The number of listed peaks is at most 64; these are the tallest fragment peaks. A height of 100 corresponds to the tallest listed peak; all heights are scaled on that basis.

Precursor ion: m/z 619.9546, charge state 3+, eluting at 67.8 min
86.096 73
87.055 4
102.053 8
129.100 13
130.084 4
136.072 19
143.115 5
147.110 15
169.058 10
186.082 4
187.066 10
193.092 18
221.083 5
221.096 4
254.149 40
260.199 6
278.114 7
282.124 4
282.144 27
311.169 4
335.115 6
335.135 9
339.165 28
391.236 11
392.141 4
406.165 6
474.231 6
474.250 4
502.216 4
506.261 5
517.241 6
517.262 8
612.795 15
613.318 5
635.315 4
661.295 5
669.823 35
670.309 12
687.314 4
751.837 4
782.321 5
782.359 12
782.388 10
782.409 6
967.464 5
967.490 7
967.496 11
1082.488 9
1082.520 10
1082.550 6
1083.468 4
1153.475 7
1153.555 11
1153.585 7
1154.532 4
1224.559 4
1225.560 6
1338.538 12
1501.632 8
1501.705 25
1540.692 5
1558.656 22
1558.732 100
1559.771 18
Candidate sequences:
1. EGIGYNAADGKFEDMIK (confidence 99%)
Modified residues: none
Elemental formula: C81H124N20O28S
Mass error: -10.5 ppm
Share of listed intensity explained: 62%
Protein match: Chaperonin GroEL (groEL, A5VIE9)
Location: 471-487
Organism: Limosilactobacillus reuteri
Order not fixed by the main ion series: E1-G2, G10-K11
Peaks accounted for: y_1 (147.11), y_2 (260.20), y_3 (391.24), y_4 (506.26), y_5 (635.32), y_6 (782.39), y_8 (967.49), y_9 (1082.52), y_10 (1153.56), y_11 (1224.56), y_11^2 (612.80), y_12^2 (669.82), y_13 (1501.71), y_14 (1558.73), b_2 (187.07), y_1-H2O (129.10), y_1-NH3 (130.08), y_12-NH3^2 (661.30), y_14-H2O (1540.69), b_2-H2O (169.06), b_3-H2O (282.14), b_4-H2O (339.17), b_5-H2O (502.22), b_7-H2O (687.31), a_1 (102.05), internal GY (221.10), internal YN (278.11), internal GYN (335.14), internal FED (392.14), Imm-L/I (86.10), Imm-N (87.06), y_11 isotope (1225.56)

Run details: The proteins underwent trypsin digestion. The mass spectrometer used for acquisition was TripleTOF 5600.